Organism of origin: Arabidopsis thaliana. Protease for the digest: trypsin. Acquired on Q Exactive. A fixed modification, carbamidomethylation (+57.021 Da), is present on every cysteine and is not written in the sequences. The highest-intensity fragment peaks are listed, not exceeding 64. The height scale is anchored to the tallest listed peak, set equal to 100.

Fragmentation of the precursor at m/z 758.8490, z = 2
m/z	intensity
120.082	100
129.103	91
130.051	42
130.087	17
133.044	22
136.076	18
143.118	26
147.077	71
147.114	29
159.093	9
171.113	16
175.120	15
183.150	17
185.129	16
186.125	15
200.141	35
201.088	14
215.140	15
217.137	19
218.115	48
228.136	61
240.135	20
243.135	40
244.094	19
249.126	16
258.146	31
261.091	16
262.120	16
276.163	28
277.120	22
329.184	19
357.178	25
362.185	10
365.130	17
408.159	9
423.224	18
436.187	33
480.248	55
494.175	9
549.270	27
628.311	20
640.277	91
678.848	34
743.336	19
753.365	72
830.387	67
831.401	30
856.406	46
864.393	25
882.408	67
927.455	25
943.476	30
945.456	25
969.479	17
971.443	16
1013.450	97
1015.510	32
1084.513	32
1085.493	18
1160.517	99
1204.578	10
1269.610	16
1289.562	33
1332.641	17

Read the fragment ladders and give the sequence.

The precursor's neutral mass is 1515.683 Da, given m/z 758.8490 and charge 2+.

Here is the y series, read from the C-terminus and starting from water plus a proton (19.018):
y1 147.114: +128.096 = K
y3 423.224: +276.110 = a mass that would fit E + F
y4 480.248: +57.024 = G
y5 640.277: +160.029 = C(+57.02)
y6 753.365: +113.088 = L/I
y7 882.408: +129.043 = E
y8 1013.450: +131.042 = M
y9 1160.517: +147.067 = F
y10 1289.562: +129.045 = E
Subtract the last y ion from the whole peptide (MH+): 227.13 = a mass that would fit A + R, or L/I + N, or Q + V

From a start of one proton (1.007), the b ions read from the N-terminal end:
b? 228.136: +227.129 = a mass that would fit A + R, or L/I + N, or Q + V
b? 357.178: +129.042 = E

Putting the steps together: {227.129}EFMELCG{276.110}K. This is not a full sequence. L is written for L/I.

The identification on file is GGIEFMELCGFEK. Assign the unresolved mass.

227.129: GGI, 227.127 by calculation
276.110: FE, 276.111 by calculation
Total: 1515.674 Da calculated, 1515.683 Da from the precursor.

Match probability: 0.99
Peak identities: 120.082 imm. F, 129.103 y1-H2O, 130.087 y1-NH3, 133.044 imm. C(cam), 143.118 internal GI-CO, 147.114 y1, 171.113 internal GI, 200.141 a3, 215.140 internal IE-CO, 228.136 b3, 243.135 internal IE, 249.126 internal EF-CO, 258.146 y2-H2O, 261.091 internal ME, 277.120 internal EF, 329.184 a4, 357.178 b4, 365.130 internal CGF, 408.159 internal EFM, 423.224 y3, 480.248 y4, 494.175 internal CGFE, 640.277 y5, 753.365 y6, 864.393 y7-H2O, 882.408 y7, 1013.450 y8, 1160.517 y9, 1289.562 y10